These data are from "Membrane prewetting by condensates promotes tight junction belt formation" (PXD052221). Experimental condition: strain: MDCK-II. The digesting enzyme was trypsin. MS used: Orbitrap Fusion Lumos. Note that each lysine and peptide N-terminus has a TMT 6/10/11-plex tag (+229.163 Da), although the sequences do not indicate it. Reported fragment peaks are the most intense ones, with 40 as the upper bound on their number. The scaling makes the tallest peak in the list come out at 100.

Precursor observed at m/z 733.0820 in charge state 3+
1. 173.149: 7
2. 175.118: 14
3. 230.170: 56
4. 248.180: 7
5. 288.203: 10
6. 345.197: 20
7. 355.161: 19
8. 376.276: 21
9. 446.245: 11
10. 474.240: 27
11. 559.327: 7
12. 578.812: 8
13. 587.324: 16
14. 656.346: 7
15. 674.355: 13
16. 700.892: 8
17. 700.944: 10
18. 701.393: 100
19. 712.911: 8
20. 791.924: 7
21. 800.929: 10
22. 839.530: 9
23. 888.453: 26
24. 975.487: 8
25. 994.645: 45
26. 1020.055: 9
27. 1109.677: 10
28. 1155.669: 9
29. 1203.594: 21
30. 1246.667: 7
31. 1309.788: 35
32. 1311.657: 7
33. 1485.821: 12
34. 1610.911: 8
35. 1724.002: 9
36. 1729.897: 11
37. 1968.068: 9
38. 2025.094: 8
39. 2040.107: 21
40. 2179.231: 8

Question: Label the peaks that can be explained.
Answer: 376.276 -> y1 +K | 994.645 -> y4 +FNK | 1109.677 -> y5 +D | 1309.788 -> y7 +SL | 712.911 -> y8²⁺ +D | 1610.911 -> y10 +SV | 1724.002 -> y11 +I | 345.197 -> b1 +D | 474.240 -> b2 +E | 587.324 -> b3 +I | 674.355 -> b4 +S | 888.453 -> b6 +VD | 975.487 -> b7 +S | 1203.594 -> b9 +LD | 656.346 -> b4-H2O | 446.245 -> a2 | 559.327 -> a3 | 230.170 -> whole tag

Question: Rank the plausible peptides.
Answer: DEISVDSLDFNKK [0.99]